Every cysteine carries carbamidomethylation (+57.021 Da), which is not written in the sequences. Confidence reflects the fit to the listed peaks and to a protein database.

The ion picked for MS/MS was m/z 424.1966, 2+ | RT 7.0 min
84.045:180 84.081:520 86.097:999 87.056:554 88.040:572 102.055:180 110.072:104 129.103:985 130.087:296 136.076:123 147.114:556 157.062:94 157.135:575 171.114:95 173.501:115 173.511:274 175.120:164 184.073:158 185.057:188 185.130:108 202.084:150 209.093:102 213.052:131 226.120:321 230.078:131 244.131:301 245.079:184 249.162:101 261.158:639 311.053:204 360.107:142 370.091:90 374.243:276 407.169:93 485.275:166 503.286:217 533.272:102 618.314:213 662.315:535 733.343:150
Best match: NDDELNK 0.99
Modified residues: none
Precursor error: +7.9 ppm
Share of listed intensity explained: 68%
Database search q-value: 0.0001
Neutral mass: 846.379 Da
Order taken from the database: none
Annotation: 147.114 [y1] | 261.158 [y2] | 374.243 [y3] | 503.286 [y4] | 618.314 [y5] | 733.343 [y6] | 230.078 [b2] | 129.103 [y1-H2O] | 130.087 [y1-NH3] | 244.131 [y2-NH3] | 485.275 [y4-H2O] | 213.052 [b2-NH3] | 87.056 [a1] | 202.084 [a2] | 245.079 [internal DE] | 360.107 [internal DDE] | 84.045 [immonium E-H2O] | 84.081 [immonium K-NH3] | 86.097 [immonium L/I] | 88.040 [immonium D] | 102.055 [immonium E]

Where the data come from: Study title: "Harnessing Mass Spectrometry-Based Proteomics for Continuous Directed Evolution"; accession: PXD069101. This sample is of Saccharomyces cerevisiae origin. Experimental condition: method: nano C18 LC, Orbitrap Fusion DDA, label-free. Peptides were produced with trypsin as the protease. Fragmentation | HCD.